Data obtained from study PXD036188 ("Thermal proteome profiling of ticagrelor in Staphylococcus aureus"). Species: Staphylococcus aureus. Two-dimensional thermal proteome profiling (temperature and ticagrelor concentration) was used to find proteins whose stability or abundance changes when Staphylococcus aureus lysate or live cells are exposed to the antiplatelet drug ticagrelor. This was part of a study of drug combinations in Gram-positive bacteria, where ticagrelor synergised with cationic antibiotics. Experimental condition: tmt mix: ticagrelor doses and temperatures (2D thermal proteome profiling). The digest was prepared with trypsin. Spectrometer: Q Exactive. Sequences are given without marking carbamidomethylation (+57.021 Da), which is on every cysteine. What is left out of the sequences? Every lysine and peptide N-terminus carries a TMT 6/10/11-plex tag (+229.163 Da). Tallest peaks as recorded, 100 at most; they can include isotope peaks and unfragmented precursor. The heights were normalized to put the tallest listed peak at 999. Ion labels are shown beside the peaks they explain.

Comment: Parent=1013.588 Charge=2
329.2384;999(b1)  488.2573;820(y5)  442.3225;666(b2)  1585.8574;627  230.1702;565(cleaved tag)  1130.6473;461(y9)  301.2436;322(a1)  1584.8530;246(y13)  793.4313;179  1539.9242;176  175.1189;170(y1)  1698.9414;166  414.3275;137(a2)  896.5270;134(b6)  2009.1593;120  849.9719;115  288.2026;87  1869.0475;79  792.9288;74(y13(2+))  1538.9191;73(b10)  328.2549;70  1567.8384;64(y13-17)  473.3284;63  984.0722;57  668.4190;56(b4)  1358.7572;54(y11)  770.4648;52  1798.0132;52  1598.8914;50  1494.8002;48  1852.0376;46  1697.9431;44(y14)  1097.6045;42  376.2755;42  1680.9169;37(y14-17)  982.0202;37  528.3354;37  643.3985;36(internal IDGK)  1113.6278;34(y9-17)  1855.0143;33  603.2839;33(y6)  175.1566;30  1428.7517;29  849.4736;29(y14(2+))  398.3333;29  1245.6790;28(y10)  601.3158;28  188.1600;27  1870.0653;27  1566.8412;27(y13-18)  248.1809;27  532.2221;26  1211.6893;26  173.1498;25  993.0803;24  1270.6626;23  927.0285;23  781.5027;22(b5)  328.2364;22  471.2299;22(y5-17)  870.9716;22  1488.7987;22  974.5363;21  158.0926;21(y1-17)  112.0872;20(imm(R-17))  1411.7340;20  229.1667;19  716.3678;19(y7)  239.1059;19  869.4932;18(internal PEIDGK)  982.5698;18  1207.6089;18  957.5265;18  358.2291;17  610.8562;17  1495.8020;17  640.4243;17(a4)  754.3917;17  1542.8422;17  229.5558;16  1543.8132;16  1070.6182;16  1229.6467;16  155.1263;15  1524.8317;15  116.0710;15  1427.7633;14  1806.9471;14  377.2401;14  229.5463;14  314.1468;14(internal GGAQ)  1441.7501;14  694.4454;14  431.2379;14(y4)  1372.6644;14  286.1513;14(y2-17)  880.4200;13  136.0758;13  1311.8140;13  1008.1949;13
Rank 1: VIPEIDGKLDGGAQR
Reliability: 0.99
Chemical formula: C83[13C]8H154N22[15N]2O27 | Intensity explained: 63% | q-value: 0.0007 | Residues whose order the peaks leave open: P3-E4, G7-K8, G12-Q14